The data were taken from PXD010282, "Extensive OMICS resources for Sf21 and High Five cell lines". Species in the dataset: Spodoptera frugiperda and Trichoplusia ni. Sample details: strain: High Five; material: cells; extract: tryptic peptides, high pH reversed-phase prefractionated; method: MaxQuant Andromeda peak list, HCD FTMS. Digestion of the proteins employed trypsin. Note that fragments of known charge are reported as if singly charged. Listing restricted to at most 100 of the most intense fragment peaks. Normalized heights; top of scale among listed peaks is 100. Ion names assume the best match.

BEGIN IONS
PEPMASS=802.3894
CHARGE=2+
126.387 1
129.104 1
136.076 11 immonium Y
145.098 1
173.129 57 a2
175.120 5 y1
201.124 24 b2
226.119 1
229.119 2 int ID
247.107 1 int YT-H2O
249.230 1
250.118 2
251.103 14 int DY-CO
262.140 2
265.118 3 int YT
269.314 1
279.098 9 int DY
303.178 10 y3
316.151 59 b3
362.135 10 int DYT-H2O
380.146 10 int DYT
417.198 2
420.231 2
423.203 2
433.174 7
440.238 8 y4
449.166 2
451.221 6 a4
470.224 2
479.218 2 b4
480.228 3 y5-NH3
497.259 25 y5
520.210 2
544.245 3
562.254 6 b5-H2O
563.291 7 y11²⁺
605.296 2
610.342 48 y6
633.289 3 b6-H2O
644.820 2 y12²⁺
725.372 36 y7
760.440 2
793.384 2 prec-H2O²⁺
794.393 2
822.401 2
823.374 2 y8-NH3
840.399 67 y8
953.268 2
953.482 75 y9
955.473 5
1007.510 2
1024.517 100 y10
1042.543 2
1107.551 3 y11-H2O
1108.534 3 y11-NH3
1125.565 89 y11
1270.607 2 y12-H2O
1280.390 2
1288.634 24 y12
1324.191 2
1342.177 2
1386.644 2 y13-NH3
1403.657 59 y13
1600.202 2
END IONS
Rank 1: SIDYTALDDIGHGAR
Probability correct: 0.99
PTMs: none; Molecular formula: C68H106N20O25; Error: +0.3 ppm; Bond coverage: 12 of 14; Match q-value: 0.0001; Neutral mass: 1602.764 Da; Order taken from the database: S1-I2, G13-A14